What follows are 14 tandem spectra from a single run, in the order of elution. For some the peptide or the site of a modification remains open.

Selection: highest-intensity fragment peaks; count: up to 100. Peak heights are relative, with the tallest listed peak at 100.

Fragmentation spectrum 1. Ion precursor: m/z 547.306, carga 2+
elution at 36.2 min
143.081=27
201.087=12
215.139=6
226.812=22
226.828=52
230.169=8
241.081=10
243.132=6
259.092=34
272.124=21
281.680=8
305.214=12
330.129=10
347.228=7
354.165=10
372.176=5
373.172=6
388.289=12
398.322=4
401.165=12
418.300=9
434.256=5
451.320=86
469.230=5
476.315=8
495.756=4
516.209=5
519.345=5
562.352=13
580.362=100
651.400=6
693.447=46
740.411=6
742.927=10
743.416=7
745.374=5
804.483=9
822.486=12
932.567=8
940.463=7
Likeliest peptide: AAEELEK(tmtpro) (98%)
Ion assignments: b2 143.081, int AE 201.087, int EL-CO 215.139, int EE-H2O 241.081, int EL 243.132, int EE 259.092, b3 272.124, cleaved tag 305.214, int AEE 330.129, int EEL-H2O 354.165, int EEL 372.176, a4 373.172, b4 401.165, y1 451.320, y2-H2O 562.352, y2 580.362, y3 693.447, y4-H2O 804.483, y4 822.486

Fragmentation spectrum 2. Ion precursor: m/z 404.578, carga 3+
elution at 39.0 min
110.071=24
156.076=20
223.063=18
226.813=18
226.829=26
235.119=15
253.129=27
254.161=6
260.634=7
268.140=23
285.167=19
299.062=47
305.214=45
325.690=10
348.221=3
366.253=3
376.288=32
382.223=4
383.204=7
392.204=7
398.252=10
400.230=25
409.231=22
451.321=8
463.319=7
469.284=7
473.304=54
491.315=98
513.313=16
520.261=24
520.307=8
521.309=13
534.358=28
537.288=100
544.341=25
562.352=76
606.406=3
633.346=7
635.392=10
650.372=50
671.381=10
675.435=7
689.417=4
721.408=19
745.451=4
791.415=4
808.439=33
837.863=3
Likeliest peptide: (tmtpro)-VSALQRPH (99%)
From protein: carbonic anhydrase (Bd1735, Q6MMA1)
Specificity: one end was not made by the enzyme
Ion assignments: H immonium 110.071, y1 156.076, y2-H2O 235.119, y2 253.129, int RP 254.161, y4-NH3++ 260.634, int QR 285.167, cleaved tag 305.214, y5++ 325.690, a1 376.288, y3-NH3 392.204, int LQR 398.252, y3 409.231, a2 463.319, int ALQR 469.284, b2-H2O 473.304, b2 491.315, y4-NH3 520.261, a3 534.358, y4 537.288, b3-H2O 544.341, b3 562.352, y5-NH3 633.346, y5 650.372, b4 675.435, y6 721.408, y7-NH3 791.415, y7 808.439

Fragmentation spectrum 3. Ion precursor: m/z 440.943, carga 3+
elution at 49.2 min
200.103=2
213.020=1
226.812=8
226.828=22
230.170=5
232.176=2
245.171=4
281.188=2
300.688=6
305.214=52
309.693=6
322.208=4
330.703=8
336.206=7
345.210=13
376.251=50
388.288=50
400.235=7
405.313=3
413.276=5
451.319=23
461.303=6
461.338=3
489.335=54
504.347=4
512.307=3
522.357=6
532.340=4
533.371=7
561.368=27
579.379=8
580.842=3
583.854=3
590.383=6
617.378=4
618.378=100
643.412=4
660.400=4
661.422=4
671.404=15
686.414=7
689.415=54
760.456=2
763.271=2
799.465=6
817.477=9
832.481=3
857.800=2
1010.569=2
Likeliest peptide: unidentified

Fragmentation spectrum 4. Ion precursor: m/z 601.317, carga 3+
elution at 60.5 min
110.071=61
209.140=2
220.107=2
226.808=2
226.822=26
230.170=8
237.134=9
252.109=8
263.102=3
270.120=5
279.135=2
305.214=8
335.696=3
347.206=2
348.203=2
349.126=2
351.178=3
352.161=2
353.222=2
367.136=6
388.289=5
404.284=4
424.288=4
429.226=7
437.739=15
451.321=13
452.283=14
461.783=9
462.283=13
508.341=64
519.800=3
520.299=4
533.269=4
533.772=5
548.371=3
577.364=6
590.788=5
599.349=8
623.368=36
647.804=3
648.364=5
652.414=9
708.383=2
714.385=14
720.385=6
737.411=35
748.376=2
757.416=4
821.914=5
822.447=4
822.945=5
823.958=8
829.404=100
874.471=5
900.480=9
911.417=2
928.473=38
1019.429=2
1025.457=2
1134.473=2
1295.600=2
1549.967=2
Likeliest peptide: (tmtpro)-FFDDVHNN(deam)GK(tmtpro) (99%)
From protein: Serine protein kinase (prkA, Q6MR70)
Ion assignments: H immonium 110.071, int VH-CO 209.140, int VH 237.134, int HN 252.109, int FD 263.102, cleaved tag 305.214, int VHN 351.178, int DVH 352.161, int HNN(deam) 367.136, a1 424.288, y5-NH3++ 429.226, y5++ 437.739, y1 451.321, b1 452.283, y2 508.341, b6++ 533.269, b2 599.349, y3 623.368, b8++ 647.804, b3 714.385, y4-NH3 720.385, y4 737.411, b4 829.404, y5 874.471, a5 900.480, b5 928.473

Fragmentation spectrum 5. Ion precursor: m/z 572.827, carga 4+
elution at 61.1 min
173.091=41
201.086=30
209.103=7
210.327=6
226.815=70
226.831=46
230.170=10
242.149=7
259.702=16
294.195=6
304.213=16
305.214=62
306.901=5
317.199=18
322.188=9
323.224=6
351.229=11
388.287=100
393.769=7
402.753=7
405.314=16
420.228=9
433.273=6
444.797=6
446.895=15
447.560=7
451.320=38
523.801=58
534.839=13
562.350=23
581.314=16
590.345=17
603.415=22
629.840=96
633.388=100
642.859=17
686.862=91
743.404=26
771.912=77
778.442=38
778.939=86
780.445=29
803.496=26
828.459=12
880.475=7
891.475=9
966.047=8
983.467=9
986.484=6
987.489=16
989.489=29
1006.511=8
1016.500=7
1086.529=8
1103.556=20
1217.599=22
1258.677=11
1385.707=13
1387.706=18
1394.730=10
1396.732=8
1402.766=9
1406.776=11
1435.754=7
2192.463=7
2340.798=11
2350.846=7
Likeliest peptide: AEK(tmtpro)LGINPDFYEK(tmtpro)R (99%)
Ion assignments: a2 173.091, b2 201.086, y2++ 304.213, cleaved tag 305.214, b3++ 317.199, y7+++ 420.228, y5++ 523.801, y6++ 581.314, int K(tmtpro)LG 603.415, y7++ 629.840, b3 633.388, y8++ 686.862, y9++ 743.404, y10++ 771.912, b5 803.496, y11++ 828.459, y7 1258.677

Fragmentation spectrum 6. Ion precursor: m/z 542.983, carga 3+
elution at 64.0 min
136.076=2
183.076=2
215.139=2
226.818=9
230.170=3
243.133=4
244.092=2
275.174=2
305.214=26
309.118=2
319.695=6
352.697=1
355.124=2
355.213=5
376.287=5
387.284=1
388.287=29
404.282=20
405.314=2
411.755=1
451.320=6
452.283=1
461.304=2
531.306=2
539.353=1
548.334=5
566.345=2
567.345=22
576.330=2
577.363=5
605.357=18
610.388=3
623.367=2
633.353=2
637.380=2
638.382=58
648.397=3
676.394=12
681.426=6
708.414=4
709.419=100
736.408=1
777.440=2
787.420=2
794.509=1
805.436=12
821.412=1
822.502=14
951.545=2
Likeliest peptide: none found

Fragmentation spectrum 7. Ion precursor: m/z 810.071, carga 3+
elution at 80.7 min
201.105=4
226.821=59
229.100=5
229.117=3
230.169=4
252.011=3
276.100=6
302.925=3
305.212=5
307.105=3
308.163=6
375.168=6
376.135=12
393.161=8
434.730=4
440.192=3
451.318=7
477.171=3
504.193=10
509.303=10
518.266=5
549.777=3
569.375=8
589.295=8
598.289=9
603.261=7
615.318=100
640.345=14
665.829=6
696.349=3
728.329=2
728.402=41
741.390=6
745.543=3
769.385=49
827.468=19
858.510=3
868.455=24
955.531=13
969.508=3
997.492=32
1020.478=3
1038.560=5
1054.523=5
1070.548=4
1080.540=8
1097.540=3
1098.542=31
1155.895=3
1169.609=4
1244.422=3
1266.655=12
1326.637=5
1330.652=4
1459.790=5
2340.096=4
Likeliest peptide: (tmtpro)-GFMEVETPMM(ox)QVIPGGASAR (90%)
Ion assignments: int PM-CO 201.105, int PM 229.100, int EV 229.117, int M(ox)Q 276.100, cleaved tag 305.212, y7++ 308.163, int M(ox)QV 375.168, int PMM(ox) 376.135, int PMM(ox)Q 504.193, b2 509.303, y6 518.266, y7-NH3 598.289, int PMM(ox)QV 603.261, y7 615.318, b3 640.345, y13++ 665.829, y8 728.402, a4 741.390, b4 769.385, y9 827.468, b5 868.455, y10 955.531, b6 997.492, y11-CH4SO 1038.560, a7 1070.548, b7-H2O 1080.540, b7 1098.542, y12-CH4SO 1169.609, y13-CH4SO 1266.655, b9 1326.637, y13 1330.652

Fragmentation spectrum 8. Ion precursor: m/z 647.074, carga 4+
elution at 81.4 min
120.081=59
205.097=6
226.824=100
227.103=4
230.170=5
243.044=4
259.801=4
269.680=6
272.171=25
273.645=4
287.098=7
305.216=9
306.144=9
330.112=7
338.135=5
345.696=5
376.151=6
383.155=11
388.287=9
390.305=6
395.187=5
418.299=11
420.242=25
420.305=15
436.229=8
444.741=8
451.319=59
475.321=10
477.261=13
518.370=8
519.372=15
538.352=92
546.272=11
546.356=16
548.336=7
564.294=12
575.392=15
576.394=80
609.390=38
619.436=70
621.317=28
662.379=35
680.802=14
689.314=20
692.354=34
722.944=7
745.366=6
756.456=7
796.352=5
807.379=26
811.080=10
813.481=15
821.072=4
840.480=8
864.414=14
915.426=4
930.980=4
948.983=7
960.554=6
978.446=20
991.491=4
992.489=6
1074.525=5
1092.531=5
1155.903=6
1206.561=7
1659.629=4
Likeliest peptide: (tmtpro)-N(deam)GSGADGNLDNGFTFGFASK(tmtpro) (99%)
From protein: Alginate export domain-containing protein (Bd3348, Q6MI29)
Ion assignments: F immonium 120.081, int GF 205.097, y2++ 269.680, int DGN 287.098, cleaved tag 305.216, int GFT 306.144, b1 420.242, y1 451.319, b2 477.261, y2 538.352, b3 564.294, y3 609.390, b4 621.317, b5 692.354, y4 756.456, b6 807.379, y5 813.481, b7 864.414, y6 960.554, b8 978.446, y19-H2O++ 1074.525, b10 1206.561

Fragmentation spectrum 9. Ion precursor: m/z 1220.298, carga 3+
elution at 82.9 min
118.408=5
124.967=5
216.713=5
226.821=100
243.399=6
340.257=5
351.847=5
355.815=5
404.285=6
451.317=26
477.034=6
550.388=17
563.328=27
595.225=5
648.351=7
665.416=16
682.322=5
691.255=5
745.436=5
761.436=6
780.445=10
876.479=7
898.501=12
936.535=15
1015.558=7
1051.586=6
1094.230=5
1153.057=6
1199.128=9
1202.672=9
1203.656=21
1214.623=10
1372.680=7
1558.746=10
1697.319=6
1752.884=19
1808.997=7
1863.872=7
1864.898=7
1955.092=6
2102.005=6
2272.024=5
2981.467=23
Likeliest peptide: (tmtpro)-VDEIATDVDK(tmtpro)TPHAWYFQQAGN(deam)GIFAR (85%); or anything else (15%)
Ion assignments: b1 404.285, y5 563.328, b3 648.351, b4 761.436, b11++ 898.501, b13++ 1015.558, y18++ 1199.128, p-NH3+++ 1214.623, y12 1372.680, y13 1558.746, y16 1863.872

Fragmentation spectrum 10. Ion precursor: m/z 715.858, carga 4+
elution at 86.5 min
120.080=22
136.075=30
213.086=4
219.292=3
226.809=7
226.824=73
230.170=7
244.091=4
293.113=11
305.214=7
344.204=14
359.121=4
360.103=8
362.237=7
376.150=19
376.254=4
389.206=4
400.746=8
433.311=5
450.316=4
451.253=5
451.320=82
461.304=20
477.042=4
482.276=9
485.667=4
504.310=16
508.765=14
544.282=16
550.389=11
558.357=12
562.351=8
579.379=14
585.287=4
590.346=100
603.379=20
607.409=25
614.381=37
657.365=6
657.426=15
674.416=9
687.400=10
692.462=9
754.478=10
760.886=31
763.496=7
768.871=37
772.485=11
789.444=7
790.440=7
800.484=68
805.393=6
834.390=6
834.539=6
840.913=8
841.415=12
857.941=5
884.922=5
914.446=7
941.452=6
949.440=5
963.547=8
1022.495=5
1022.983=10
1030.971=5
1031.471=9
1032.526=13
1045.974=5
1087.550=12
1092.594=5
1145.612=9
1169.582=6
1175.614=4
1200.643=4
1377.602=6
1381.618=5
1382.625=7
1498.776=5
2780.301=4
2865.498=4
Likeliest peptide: (tmtpro)-GVEPIYETMPGWSESTFGVK(tmtpro) with a potassium ion in place of a proton (+37.956 Da) (unlocalised) (90%)
Ion assignments: F immonium 120.080, Y immonium 136.075, int YE 293.113, cleaved tag 305.214, b1 362.237, a2 433.311, y1 451.320, b2 461.304, y2 550.389, a3 562.351, b3 590.346, y3 607.409, b4 687.400, y4 754.478, y11++ 768.871, a5 772.485, b5 800.484, y12++ 834.390, y13++ 884.922, y14++ 949.440, b6 963.547, y15++ 1030.971, y15++ isotope 1031.471, b7 1092.594

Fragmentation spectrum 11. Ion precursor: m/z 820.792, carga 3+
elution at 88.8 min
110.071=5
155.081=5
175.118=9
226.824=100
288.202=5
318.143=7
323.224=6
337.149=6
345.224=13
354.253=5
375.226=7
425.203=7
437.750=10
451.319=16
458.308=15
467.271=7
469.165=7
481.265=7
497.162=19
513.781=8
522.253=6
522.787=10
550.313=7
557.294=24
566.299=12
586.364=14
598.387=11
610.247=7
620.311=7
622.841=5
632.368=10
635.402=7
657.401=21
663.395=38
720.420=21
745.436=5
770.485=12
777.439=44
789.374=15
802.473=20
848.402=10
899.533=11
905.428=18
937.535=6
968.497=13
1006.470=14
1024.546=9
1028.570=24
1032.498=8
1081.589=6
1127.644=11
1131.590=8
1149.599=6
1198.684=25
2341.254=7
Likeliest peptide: (tmtpro)-STGIGGPSTSIAVEELAQLGIR (99%)
Specificity: one end was not made by the enzyme
Ion assignments: y1 175.118, y2 288.202, y3 345.224, y4 458.308, b3 550.313, int PSTSIA 557.294, y5 586.364, a4 635.402, y6 657.401, b4 663.395, b5 720.420, y7 770.485, b6 777.439, y8 899.533, y9 1028.570, y10 1127.644, b10-H2O 1131.590, b10 1149.599, y11 1198.684

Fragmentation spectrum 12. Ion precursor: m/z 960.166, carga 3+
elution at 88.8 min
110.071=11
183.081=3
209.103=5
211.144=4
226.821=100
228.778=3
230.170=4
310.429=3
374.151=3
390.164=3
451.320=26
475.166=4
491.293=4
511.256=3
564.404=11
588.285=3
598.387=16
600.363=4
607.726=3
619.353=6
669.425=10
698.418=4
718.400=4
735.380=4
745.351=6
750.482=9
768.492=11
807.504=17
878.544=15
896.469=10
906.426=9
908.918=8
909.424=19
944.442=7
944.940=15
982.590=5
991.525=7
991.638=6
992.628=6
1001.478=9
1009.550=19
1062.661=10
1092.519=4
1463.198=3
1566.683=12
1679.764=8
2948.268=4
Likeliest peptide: (tmtpro)-WQDGN(deam)SVTEEDIHALAGWLK(tmtpro) (95%)
Ion assignments: H immonium 110.071, y1 451.320, int TEED 475.166, b1 491.293, y2 564.404, y8++ 600.363, b2 619.353, y3 750.482, y4 807.504, y5 878.544, b5 906.426, b13++ 908.918, b14++ 944.442, b14++ isotope 944.940, y7 1062.661, b7 1092.519, b11 1566.683, b12 1679.764

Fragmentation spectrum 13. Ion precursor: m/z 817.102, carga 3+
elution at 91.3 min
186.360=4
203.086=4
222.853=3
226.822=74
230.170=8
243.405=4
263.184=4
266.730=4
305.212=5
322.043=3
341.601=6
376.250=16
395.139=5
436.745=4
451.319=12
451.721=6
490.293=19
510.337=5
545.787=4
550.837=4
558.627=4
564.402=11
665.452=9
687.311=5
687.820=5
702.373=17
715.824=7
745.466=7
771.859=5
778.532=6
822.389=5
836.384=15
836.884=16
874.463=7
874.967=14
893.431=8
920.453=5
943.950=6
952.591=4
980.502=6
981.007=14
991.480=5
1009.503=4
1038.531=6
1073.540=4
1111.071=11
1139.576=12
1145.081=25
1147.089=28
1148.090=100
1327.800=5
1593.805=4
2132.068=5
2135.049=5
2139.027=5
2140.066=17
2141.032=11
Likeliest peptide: (tmtpro)-ANPDMSAMVEGIELTLK(tmtpro) with a sodium ion in place of a proton (+21.982 Da); the site is not settled (90%)
Ion assignments: cleaved tag 305.212, b1 376.250, y1 451.319, b2 490.293, y2 564.402, y3 665.452, b4 702.373, y4 778.532, y13++ 874.463, y15++ 980.502, y15++ isotope 981.007, b7 991.480

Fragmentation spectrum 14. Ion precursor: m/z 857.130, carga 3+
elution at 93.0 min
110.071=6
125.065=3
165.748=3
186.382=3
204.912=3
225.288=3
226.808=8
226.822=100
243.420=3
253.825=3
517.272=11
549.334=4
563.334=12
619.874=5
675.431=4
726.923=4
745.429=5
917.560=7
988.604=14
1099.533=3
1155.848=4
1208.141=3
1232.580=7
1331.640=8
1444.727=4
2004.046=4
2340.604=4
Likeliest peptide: (tmtpro)-VAVTELAHIVDETLAAN(deam)NLDR (85%); or anything else (15%)
Ion assignments: H immonium 110.071, y4 517.272, b8++ 563.334, b9++ 619.874, b4 675.431, b11++ 726.923, b6 917.560, b7 988.604, y10-H2O 1099.533, y11 1232.580, y12 1331.640, y13 1444.727

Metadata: Digestion was done with trypsin. Run on Orbitrap Fusion Lumos.